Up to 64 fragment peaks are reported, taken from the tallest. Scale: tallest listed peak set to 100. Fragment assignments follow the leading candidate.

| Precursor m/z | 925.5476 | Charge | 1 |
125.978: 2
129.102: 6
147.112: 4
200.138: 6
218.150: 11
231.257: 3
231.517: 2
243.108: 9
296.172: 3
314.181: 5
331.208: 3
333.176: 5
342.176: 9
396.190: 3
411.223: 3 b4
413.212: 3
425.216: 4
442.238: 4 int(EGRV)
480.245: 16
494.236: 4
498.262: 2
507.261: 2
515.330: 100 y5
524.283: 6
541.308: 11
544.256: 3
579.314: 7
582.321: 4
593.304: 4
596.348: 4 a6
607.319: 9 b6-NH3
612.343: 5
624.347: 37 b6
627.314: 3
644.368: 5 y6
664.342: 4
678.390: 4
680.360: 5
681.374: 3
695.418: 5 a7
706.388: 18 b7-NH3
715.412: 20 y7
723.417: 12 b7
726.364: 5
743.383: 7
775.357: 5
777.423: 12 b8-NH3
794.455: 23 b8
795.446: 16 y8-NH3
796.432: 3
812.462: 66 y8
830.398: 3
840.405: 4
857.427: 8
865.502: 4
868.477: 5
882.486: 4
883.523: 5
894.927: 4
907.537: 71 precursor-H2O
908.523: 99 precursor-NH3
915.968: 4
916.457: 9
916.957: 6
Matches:
  IPAEGRVAL (confidence 99%)
Modified residues: none
Monoisotopic mass: 924.5393 Da
Mass error: +1.1 ppm
Matched intensity: 68%
Bond coverage: 7 of 8
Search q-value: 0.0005
From protein: Glyoxylate reductase/hydroxypyruvate reductase (GRHPR, Q9UBQ7)
Position in protein: 15-23
Protein's organism: Homo sapiens
Order taken from the database: G5-R6

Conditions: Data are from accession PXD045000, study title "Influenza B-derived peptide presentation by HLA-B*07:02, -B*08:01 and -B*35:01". The material is from Homo sapiens. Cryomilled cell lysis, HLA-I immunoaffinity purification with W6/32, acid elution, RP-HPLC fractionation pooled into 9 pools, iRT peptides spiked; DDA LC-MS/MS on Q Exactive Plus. Sample details: strain: C1R.B*07:02; material: B-lymphoblastoid cells; genotype: transfected with HLA-B*07:02; treatment: uninfected; extract: HLA class I peptides immunopurified with W6/32 antibody; fraction: pool 5. The peptides were measured without protease digestion.